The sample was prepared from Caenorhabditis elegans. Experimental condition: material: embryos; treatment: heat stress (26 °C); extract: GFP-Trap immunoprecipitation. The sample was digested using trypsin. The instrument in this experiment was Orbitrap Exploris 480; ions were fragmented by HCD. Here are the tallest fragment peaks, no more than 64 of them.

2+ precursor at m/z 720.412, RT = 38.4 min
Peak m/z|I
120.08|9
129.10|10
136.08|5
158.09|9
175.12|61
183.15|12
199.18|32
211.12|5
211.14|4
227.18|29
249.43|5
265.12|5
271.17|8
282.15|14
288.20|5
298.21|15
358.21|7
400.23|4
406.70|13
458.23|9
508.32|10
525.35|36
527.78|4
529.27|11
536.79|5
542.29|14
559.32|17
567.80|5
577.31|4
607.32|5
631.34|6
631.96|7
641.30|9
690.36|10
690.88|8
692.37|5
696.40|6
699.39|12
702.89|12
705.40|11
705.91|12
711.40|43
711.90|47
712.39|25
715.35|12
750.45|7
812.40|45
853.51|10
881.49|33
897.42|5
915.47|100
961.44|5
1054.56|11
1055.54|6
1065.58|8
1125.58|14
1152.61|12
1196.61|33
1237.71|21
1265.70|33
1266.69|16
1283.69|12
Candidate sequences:
  LLAARPQMPSSLR (99%)
Chemical formula: C62H110N20O17S
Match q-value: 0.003
Measured neutral mass: 1438.809 Da
Labelled peaks: 915.47 (y8), 175.12 (y1), 711.90 (prec-NH3++), 711.40 (prec-H2O++), 525.35 (b5), 1196.61 (y11-NH3), 881.49 (b8), 1265.70 (b12), 199.18 (a2), 227.18 (b2), 1237.71 (a12), 559.32 (y5), 298.21 (b3), 1125.58 (y10-NH3), 542.29 (y5-NH3), 1152.61 (b11), 1054.56 (y9-NH3), 508.32 (b5-NH3), 690.36 (y6), 458.23 (y8++), 158.09 (y1-NH3), 271.17 (y2-NH3), 1065.58 (b10), 358.21 (y3-NH3), 750.45 (b7), 607.32 (y11++), 288.20 (y2), 567.80 (b11-H2O++), 527.78 (y9-NH3++)